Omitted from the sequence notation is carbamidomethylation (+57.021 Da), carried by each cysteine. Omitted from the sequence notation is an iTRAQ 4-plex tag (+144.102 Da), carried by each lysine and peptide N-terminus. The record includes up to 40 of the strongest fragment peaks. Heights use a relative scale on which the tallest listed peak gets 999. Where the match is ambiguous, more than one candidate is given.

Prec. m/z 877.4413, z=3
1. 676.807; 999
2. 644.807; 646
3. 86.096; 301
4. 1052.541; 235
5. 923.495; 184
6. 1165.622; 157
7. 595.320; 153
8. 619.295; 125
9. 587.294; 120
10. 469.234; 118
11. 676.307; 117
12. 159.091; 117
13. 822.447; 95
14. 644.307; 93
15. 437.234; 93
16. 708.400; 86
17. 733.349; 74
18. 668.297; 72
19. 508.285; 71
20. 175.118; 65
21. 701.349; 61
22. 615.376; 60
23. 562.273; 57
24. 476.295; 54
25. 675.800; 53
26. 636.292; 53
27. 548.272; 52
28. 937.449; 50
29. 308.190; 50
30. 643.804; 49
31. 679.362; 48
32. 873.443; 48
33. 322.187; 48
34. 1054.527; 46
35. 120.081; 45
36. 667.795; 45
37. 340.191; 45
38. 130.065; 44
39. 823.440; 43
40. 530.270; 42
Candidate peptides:
1) M(+15.99)KDEEWNDIIETNLSSVFR: 0.99
Mods: oxidation on M1; Theoretical neutral mass: 2629.2938 Da; Precursor error: +3.2 ppm; Matched intensity: 65%; Neutral mass: 2629.302 Da; Order not fixed by the main ion series: M1-D3, S16-V17
Peak identities: immonium L/I = 86.096, immonium F = 120.081, immonium W = 159.091, y1 = 175.118, y2 = 322.187, b3(2+) = 340.191, b5(2+) = 469.234, y4 = 508.285, b6(2+) = 562.273, y5 = 595.320, b7(2+) = 619.295, b8-H2O(2+) = 667.795, b8-NH3(2+) = 668.297, b8(2+) = 676.807, b3 = 679.362, y6 = 708.400, b9(2+) = 733.349, y7 = 822.447, y8 = 923.495, b5 = 937.449, y9 = 1052.541, y10 = 1165.622

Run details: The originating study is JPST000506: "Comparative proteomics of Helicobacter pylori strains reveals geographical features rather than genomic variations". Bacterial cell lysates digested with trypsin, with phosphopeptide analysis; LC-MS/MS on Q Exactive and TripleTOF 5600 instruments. Sample conditions: organism: Helicobacter pylori. The proteins were cleaved with trypsin.